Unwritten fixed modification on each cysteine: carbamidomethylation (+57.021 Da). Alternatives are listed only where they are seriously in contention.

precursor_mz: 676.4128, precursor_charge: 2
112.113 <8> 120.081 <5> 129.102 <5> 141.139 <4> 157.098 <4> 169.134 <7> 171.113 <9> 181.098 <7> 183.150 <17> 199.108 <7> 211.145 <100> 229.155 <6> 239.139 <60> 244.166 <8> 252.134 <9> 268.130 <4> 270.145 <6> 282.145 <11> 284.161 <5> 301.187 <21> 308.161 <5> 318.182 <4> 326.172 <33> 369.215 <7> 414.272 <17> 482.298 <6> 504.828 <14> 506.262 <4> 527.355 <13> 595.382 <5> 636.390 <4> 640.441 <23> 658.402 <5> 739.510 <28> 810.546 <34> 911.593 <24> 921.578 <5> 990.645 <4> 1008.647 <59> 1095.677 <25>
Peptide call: (ac)-TLSPTAVLILGPK
Estimated confidence: high
Modified residues: acetylation on the N-terminus
Precursor error: -0.9 ppm
Share of listed intensity explained: 70%
Backbone bonds with an ion: 10 of 12
Protein match: BPI fold-containing family B member 1 (BPIFB1, Q8TDL5)
Stretches of unproven order: T1-L2, P12-K13
Fragment matches: {"y(1)-H2O": 129.102, "int AV": 171.113, "int PT-H2O": 181.098, "int PT": 199.108, "a(2)": 229.155, "b(2)-H2O": 239.139, "y(2)": 244.166, "int PTA-H2O": 252.134, "int PTA": 270.145, "y(3)-NH3": 284.161, "y(3)": 301.187, "b(3)-H2O": 326.172, "int PTAV": 369.215, "y(4)": 414.272, "int PTAVL": 482.298, "y(10)^2+": 504.828, "y(5)": 527.355, "int PTAVLI": 595.382, "y(6)": 640.441, "y(7)": 739.510, "y(8)": 810.546, "y(9)": 911.593, "y(10)-H2O": 990.645, "y(10)": 1008.647, "y(11)": 1095.677}

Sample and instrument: The sample under study is from Homo sapiens. Fragmentation was done with HCD.